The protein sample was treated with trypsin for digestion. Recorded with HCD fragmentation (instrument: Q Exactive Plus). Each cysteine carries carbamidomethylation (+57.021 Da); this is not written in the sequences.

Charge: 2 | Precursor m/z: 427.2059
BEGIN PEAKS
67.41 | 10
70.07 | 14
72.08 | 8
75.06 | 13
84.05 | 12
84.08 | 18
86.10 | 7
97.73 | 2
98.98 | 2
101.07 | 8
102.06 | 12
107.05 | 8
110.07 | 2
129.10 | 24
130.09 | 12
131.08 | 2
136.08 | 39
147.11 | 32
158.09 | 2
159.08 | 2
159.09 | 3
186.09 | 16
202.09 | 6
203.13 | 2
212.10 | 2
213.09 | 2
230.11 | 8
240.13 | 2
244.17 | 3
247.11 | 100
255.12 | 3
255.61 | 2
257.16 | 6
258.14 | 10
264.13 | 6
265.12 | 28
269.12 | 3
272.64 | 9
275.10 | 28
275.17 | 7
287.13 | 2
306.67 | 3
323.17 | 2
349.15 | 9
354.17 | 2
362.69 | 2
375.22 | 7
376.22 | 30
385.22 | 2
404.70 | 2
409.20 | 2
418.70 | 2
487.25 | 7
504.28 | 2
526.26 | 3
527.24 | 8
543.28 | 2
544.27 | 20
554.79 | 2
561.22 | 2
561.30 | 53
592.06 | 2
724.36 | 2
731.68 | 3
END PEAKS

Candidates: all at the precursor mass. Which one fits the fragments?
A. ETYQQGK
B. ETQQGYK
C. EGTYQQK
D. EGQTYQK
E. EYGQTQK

E fits best.

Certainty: firm
Fragment assignments: 84.05 [imm(E-H2O)], 84.08 [imm(K-NH3)], 101.07 [imm(Q)], 102.06 [a1], 129.10 [y1-H2O], 130.09 [y1-NH3], 136.08 [imm(Y)], 147.11 [y1], 158.09 [int. GQ-CO], 186.09 [int. GQ], 212.10 [int. QT-H2O], 230.11 [int. QT], 257.16 [y2-H2O], 258.14 [y2-NH3], 265.12 [a2], 269.12 [int. GQT-H2O], 272.64 [y5-NH3^2], 275.10 [b2-H2O], 275.17 [y2], 287.13 [int. GQT], 349.15 [int. YGQ], 354.17 [y6-NH3^2], 362.69 [y6^2], 376.22 [y3], 487.25 [y4-NH3], 504.28 [y4], 544.27 [y5-NH3], 561.30 [y5], 724.36 [y6]